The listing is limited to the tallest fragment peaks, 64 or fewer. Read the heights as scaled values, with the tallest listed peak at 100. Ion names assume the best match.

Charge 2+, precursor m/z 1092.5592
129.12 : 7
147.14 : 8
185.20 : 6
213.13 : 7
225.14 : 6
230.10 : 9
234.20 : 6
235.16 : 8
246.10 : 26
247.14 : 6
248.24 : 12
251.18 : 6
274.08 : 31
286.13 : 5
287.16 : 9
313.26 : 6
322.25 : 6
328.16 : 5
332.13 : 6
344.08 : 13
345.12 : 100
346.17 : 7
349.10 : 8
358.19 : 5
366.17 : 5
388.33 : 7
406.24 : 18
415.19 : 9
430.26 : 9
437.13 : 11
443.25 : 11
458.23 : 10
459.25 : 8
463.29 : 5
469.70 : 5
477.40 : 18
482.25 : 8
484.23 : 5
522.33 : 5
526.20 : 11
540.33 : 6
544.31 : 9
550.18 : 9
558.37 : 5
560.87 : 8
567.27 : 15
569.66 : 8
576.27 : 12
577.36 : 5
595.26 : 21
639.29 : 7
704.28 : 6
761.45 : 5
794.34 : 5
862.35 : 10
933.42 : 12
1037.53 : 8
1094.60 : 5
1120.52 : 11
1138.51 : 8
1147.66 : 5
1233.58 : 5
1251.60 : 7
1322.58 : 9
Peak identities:
| m/z | ion |
|---|---|
| 147.14 | y1 |
| 248.24 | y2 |
| 349.10 | y3 |
| 406.24 | y4 |
| 477.40 | y5 |
| 576.27 | y6 |
| 704.28 | y7 |
| 761.45 | y8 |
| 862.35 | y9 |
| 933.42 | y10 |
| 1147.66 | y12 |
| 274.08 | b2 |
| 345.12 | b3 |
| 458.23 | b4 |
| 595.26 | b5 |
| 1037.53 | b9 |
| 1138.51 | b10 |
| 569.66 | b10^2 |
| 1251.60 | b11 |
| 1322.58 | b12 |
| 129.12 | y1-H2O |
| 230.10 | y2-H2O |
| 332.13 | y3-NH3 |
| 388.33 | y4-H2O |
| 558.37 | y6-H2O |
| 1120.52 | b10-H2O |
| 1233.58 | b11-H2O |
| 246.10 | a2 |
| 430.26 | a4 |
| 567.27 | a5 |
Hits:
1. C(+57.02)LAIHPDMVTIATGQVAGTTK (confidence 99%)
Mods: carbamidomethylation on C1; Elemental formula: C93H158N26O30S2; Error: -1.8 ppm; Backbone bonds with an ion: 16 of 20; Precursor neutral mass: 2183.104 Da

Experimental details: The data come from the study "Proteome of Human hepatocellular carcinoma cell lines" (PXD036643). Organism(s): Homo sapiens. The sample: run type: fraction series; strain: HCCLM3; material: cultured cells; health: hepatocellular carcinoma; medium: DMEM with 10% fetal bovine serum; extract: whole-cell lysate tryptic peptides, high-pH reversed-phase fractionated; fraction: 1. Proteolytic enzyme: trypsin. Run on Q Exactive HF, fragmented with HCD. Fragment m/z values are accurate only to about 0.5.